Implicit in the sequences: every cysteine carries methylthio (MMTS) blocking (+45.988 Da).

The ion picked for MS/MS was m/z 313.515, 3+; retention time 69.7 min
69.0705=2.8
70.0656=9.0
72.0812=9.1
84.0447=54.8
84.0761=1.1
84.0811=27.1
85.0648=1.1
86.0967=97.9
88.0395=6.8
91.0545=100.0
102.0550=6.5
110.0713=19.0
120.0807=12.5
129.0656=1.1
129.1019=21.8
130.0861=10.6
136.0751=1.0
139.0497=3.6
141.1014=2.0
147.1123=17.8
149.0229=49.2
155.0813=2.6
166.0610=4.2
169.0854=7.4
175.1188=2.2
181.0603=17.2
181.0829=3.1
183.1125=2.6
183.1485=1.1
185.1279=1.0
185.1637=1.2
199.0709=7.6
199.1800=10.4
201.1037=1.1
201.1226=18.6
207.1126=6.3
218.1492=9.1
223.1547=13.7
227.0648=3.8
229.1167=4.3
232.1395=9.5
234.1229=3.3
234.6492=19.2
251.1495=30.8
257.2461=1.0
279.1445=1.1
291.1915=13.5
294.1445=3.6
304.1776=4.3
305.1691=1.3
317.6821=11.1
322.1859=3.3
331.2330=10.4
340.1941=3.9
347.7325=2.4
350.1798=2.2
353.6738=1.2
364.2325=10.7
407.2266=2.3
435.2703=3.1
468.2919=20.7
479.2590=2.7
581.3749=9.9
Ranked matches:
  EDLIHIAK [99%]
Modified residues: none; Chemical formula: C42H71N11O13; Matched intensity: 52%; Protein: T-complex protein 1 subunit beta (CCT2, P39076); Location: 151-158; Taxon: Saccharomyces cerevisiae; Measured neutral mass: 937.523 Da; Order not shown by the fragments: E1-D2
Fragment annotation: {"y1+": 147.1123, "y2+": 218.1492, "y3+": 331.2330, "y4+": 468.2919, "y4++": 234.6492, "y5+": 581.3749, "y5++": 291.1915, "y6++": 347.7325, "y1-H2O+": 129.1019, "y1-NH3+": 130.0861, "y2-NH3+": 201.1226, "b2-H2O+": 227.0648, "a1+": 102.0550, "int. HIA": 322.1859, "int. LIH": 364.2325, "int. IHIA": 435.2703, "int. DLIH": 479.2590, "immonium E-H2O": 84.0447, "immonium K-NH3": 84.0811, "immonium L/I": 86.0967, "immonium D": 88.0395, "immonium H": 110.0713}

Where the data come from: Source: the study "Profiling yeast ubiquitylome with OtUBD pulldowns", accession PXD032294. Sample organism: Saccharomyces cerevisiae. The study tests an affinity resin built from a high-affinity ubiquitin-binding domain (OtUBD) for enriching ubiquitylated proteins from budding yeast lysates. One experiment compares OtUBD resin with a control resin under native and denaturing lysis. A second compares OtUBD-enriched ubiquitylomes of wild-type yeast with E3 ligase deletion strains (bre1Δ, pib1Δ) by label-free quantitation. Conditions of this sample: material: whole cell lysate, affinity pulldown eluate; medium: YPD; time: mid-exponential phase. enzyme=trypsin. Spectrometer: Q Exactive.